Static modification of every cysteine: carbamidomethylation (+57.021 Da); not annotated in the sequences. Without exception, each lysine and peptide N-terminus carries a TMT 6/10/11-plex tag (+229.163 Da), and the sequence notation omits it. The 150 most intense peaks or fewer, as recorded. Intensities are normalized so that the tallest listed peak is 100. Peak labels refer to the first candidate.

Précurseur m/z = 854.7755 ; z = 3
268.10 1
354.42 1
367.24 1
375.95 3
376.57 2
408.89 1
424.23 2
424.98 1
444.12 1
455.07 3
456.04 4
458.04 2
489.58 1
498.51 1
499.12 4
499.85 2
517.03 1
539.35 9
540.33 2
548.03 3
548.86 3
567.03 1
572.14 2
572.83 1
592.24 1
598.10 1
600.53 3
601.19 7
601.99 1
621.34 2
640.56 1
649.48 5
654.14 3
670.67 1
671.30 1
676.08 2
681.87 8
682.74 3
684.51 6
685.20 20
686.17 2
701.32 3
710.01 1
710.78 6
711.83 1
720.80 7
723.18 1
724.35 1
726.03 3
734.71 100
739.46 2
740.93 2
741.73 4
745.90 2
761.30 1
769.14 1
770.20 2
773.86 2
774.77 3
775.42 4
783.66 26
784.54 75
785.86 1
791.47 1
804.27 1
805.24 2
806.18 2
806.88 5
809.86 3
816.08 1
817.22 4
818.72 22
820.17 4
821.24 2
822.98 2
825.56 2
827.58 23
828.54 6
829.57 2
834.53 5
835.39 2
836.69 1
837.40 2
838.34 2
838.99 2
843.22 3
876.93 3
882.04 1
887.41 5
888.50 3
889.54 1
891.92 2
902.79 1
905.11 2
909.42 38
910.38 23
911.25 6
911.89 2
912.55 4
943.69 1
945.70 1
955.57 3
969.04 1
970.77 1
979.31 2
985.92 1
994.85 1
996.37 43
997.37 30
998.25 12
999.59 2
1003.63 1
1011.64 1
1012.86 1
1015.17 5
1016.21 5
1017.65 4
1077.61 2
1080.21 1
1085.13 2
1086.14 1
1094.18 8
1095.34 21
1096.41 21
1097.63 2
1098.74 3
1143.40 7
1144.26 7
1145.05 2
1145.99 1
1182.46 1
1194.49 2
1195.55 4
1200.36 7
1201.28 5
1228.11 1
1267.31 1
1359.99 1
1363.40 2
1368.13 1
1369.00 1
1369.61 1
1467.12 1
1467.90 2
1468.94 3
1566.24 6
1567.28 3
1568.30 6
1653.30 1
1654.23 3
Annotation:
734.71	b12++
996.37	y7+
909.42	y6+ or y16++
997.37	y7+ 13C
783.66	b13++
827.58	b14++
818.72	b14-H2O++ or b14-NH3++
1095.34	y8+
685.20	b11++
539.35	y2+
681.87	y11++
1143.40	b8+
1200.36	b9+
887.41	b6+
1201.28	b9+ 13C
654.14	y3+
888.50	b6+ 13C
1194.49	y9+
838.34	y14++
540.33	y2+ 13C
Possible sequences:
#1 QEEEAAQQGPAVVSPASDYK (very high, 99%)
Chemical formula: C105[13C]8H178N26[15N]2O39 | Monoisotopic mass: 2561.3015 Da | Intensity explained: 47% | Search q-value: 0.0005 | Protein: Sperm-associated antigen 7 (Spag7, Q7TNE3) | Location: 145-164 | Species: Mus musculus | Precursor neutral mass: 2561.305 Da

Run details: The study's record names Homo sapiens and Mus musculus. Experimental condition: material: hippocampus; tmt channels: Ubqln2 knockout and wild type littermates mixed; method: TMT10-plex SPS-MS3, Orbitrap Fusion; fraction: 6. Enzymatic digestion was performed using trypsin. Acquired with CID fragmentation. Low-resolution MS/MS; allow 0.5 m/z on fragment masses.